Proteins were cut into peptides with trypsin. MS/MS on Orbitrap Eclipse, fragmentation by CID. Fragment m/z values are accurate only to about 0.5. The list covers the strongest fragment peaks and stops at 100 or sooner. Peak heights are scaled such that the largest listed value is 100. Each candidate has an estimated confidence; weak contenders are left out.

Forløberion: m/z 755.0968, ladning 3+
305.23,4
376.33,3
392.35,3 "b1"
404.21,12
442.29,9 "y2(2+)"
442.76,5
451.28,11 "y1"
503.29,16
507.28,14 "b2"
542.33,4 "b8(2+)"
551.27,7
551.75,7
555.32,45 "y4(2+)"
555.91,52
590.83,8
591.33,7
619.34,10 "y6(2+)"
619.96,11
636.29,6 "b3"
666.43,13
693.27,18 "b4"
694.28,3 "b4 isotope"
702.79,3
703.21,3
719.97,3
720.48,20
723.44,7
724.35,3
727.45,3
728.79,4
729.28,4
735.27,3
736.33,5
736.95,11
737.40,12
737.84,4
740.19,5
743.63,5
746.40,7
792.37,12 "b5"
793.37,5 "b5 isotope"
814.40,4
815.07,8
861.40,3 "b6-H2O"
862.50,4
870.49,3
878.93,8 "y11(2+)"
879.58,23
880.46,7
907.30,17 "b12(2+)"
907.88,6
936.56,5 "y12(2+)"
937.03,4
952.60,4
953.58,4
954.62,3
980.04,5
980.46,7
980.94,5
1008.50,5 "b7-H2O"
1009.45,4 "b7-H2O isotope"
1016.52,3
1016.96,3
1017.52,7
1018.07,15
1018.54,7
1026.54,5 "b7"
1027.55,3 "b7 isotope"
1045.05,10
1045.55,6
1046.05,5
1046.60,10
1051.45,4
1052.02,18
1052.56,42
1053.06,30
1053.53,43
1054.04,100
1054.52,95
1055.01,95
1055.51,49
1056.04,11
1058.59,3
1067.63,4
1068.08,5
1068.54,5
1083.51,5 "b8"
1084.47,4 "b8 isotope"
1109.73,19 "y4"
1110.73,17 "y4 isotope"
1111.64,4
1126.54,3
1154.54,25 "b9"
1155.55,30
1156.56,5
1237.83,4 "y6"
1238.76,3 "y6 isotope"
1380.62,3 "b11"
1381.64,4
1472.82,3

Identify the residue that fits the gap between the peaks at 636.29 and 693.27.
With a residue mass of 57.02, glycine (G) matches the gap of 56.98.

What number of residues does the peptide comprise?
Residue count: 13.

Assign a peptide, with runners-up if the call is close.
(tmtpro)-SDEGVSFGAPEK(tmtpro)K(tmtpro)
Confidence in the match: near certain

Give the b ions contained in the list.
b1, b2, b3, b4, b5, b7, b8, b9, b11 and b12.

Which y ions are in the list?
y1, y2, y4, y6, y11 and y12.